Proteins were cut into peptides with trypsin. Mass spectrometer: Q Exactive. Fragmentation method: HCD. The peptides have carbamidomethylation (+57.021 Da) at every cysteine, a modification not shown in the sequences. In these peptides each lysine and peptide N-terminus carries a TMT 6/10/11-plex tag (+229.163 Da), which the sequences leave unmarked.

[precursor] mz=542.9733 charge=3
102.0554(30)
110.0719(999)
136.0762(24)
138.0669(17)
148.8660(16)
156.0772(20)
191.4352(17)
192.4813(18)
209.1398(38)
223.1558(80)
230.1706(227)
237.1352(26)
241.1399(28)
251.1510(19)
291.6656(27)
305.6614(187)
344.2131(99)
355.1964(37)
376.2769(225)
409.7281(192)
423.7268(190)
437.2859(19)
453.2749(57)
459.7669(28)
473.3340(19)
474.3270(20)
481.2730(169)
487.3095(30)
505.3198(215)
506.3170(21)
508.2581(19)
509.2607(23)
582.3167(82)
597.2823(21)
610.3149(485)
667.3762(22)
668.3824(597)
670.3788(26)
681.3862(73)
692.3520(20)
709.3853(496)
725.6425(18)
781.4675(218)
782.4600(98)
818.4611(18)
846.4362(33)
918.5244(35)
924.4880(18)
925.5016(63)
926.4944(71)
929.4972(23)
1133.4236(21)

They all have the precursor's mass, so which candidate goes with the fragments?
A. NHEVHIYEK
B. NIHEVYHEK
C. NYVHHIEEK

Answer: A
Series b and y, matched ions: 15 for A, 3 for B and 3 for C.

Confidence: very strong, 99%
Peak assignments: 110.0719 -> immonium H, 668.3824 -> y3, 709.3853 -> b4, 610.3149 -> b3, 230.1706 -> intact tag, 376.2769 -> y1, 781.4675 -> y4, 505.3198 -> y2, 423.7268 -> b5 2+, 305.6614 -> b3 2+, 481.2730 -> b2, 344.2131 -> b1, 582.3167 -> a3, 223.1558 -> internal HI-CO, 681.3862 -> a4, 453.2749 -> a2, 209.1398 -> internal VH-CO, 355.1964 -> b4 2+, 918.5244 -> y5, 846.4362 -> b5, 102.0554 -> immonium E, 487.3095 -> y2-H2O, 241.1399 -> b2 2+, 459.7669 -> y5 2+, 237.1352 -> internal VH, 136.0762 -> immonium Y, 692.3520 -> b4-NH3, 251.1510 -> internal HI